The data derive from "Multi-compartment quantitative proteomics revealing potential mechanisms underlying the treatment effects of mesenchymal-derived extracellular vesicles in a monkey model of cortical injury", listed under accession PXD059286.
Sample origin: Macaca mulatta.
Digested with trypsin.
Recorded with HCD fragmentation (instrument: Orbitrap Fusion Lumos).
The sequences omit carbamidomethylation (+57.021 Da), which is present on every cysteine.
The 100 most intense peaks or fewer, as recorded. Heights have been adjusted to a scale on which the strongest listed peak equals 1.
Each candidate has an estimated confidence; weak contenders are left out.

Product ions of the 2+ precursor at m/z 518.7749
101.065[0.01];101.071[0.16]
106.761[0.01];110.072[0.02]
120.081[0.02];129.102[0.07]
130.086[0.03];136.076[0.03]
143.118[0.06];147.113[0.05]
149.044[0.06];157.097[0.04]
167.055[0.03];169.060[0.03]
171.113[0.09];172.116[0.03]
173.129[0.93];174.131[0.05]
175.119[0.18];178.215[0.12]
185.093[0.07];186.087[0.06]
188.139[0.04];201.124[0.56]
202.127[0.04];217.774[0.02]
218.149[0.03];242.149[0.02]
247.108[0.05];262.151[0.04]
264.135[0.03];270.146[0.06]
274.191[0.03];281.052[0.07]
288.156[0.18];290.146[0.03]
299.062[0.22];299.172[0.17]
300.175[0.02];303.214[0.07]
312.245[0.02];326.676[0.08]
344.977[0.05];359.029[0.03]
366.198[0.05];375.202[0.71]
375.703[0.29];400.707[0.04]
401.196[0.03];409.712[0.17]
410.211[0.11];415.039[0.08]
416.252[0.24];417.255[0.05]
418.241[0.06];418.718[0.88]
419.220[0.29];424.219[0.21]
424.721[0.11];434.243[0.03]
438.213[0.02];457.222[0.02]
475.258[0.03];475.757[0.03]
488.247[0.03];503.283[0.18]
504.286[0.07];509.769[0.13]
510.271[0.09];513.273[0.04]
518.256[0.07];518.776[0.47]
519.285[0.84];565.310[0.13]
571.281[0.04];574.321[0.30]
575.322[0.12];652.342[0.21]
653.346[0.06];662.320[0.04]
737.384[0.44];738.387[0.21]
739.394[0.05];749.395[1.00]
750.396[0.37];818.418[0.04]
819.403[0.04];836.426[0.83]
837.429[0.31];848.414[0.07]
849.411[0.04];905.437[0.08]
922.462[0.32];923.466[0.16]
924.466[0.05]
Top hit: SLSPSFKDR
Estimated confidence: near certain, 99%
Molecular formula: C45H73N13O15; Precursor error: +0.3 ppm; Measured neutral mass: 1035.535 Da; Stretches of unproven order: none
Fragment assignments: 120.08 (imm(F)), 157.10 (int. SP-CO), 173.13 (a2), 174.13 (a2+i), 175.12 (y1), 185.09 (int. SP), 201.12 (b2), 202.13 (b2+i), 270.15 (b3-H2O), 288.16 (b3), 290.15 (y2), 326.68 (y5^2), 366.20 (y6-H2O^2), 375.20 (y6^2), 375.70 (y6^2+i), 409.71 (y7-H2O^2), 410.21 (y7-H2O^2+i), 418.24 (y3), 418.72 (y7^2), 419.22 (y7^2+i), 475.26 (y8^2), 475.76 (y8^2+i), 509.77 (parent-H2O^2), 510.27 (parent-H2O^2+i), 518.78 (parent^2), 565.31 (y4), 652.34 (y5), 653.35 (y5+i), 749.40 (y6), 750.40 (y6+i), 818.42 (y7-H2O), 819.40 (y7-NH3), 836.43 (y7), 837.43 (y7+i)